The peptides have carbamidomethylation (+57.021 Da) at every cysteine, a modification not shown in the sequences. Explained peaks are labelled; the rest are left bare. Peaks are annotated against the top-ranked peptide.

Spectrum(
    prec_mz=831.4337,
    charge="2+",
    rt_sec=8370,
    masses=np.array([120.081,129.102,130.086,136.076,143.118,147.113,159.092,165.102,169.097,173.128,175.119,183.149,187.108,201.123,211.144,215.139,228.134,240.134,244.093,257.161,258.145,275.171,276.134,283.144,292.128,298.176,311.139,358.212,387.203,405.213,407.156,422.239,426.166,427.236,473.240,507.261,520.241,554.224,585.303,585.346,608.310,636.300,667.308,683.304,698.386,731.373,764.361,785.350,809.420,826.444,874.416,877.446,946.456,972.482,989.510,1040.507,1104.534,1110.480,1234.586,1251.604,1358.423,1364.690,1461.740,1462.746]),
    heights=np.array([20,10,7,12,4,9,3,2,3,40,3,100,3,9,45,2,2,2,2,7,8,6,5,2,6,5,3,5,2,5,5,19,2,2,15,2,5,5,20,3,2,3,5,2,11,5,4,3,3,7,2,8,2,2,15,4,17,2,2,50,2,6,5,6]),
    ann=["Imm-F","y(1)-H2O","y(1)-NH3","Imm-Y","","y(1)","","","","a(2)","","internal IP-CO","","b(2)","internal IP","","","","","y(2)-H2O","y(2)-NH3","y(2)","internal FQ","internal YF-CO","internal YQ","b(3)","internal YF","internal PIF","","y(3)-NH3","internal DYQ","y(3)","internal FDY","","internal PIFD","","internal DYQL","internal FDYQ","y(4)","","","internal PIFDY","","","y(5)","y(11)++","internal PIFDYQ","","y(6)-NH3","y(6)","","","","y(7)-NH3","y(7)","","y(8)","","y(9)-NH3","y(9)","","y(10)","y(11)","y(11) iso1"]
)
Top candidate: SIPIFDYQLYFQK
How sure: 99%
Could also be: none
Modified residues: none | Formula: C82H116N16O21 | Calculated monoisotopic mass: 1660.8501 Da | Precursor mass error: +1.7 ppm | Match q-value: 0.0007 | Observed mass: 1660.853 Da | Stretches of unproven order: S1-I2

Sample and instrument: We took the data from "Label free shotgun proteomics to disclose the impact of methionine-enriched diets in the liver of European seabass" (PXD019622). organism=Dicentrarchus labrax. Conditions of this sample: material: liver; time: 85 days of feeding. Protease: trypsin. The spectra were recorded on Q Exactive.